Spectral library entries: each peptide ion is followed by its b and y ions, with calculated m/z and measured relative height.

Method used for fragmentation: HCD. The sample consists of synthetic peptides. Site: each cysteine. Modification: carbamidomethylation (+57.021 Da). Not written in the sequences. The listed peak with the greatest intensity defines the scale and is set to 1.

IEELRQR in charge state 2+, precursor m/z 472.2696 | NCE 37
175.119, 1.00 = y1
243.134, 0.29 = b2
286.685, 0.82 = y4^2
351.206, 0.62 = y5^2
415.728, 0.57 = y6^2
641.362, 0.28 = b5
701.405, 0.21 = y5
830.448, 0.20 = y6

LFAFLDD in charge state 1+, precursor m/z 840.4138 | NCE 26
261.160, 0.26 = b2
332.197, 0.87 = b3
362.156, 0.11 = y3
479.265, 1.00 = b4
509.224, 0.36 = y4
580.261, 0.34 = y5
592.349, 0.90 = b5
707.376, 0.50 = b6

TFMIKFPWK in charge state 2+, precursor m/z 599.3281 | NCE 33
147.113, 0.70 = y1
249.123, 0.98 = b2
333.192, 0.15 = y2
380.164, 0.37 = b3
430.245, 0.99 = y3
475.270, 0.20 = y7^2
577.313, 0.63 = y4
705.408, 0.45 = y5
818.492, 0.59 = y6
949.533, 1.00 = y7

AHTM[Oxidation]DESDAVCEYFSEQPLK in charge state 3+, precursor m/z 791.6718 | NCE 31
147.113, 0.36 = y1
209.103, 0.16 = b2
260.197, 0.16 = y2
351.132, 0.09 = b6^2
357.250, 1.00 = y3
452.161, 0.16 = b8^2
485.308, 0.12 = y4
487.680, 0.22 = b9^2
572.213, 0.12 = b5
701.256, 0.16 = b6
701.383, 0.67 = y6
788.288, 0.08 = b7
848.451, 0.53 = y7
903.315, 0.59 = b8
974.352, 0.97 = b9
1011.515, 0.59 = y8
1073.420, 0.56 = b10
1140.557, 0.34 = y9
1300.588, 0.52 = y10
1362.494, 0.17 = b12
1399.656, 0.09 = y11

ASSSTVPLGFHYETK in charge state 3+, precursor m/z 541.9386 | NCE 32
147.113, 0.04 = y1
159.076, 0.18 = b2
248.160, 0.14 = y2
339.166, 0.07 = y5^2
377.203, 0.02 = y3
441.211, 0.03 = y7^2
497.753, 0.05 = y8^2
540.266, 0.07 = y4
546.280, 1.00 = y9^2
595.814, 0.10 = y10^2
646.338, 0.01 = y11^2
677.325, 0.07 = y5
689.854, 0.02 = y12^2
733.370, 0.01 = y13^2
824.394, 0.03 = y6
881.415, 0.19 = y7
994.499, 0.07 = y8
1091.552, 0.51 = y9
1190.620, 0.01 = y10

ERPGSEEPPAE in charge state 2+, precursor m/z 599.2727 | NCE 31
148.060, 0.14 = y1
219.098, 0.03 = y2
286.151, 0.16 = b2
316.150, 0.28 = y3
393.175, 0.06 = b7^2
413.203, 1.00 = y4
441.701, 0.23 = b8^2
490.228, 0.18 = b9^2
525.746, 0.08 = b10^2
527.257, 0.02 = b5
656.300, 0.15 = b6
785.342, 0.98 = b7
882.395, 0.19 = b8
912.395, 0.05 = y9
1050.485, 0.12 = b10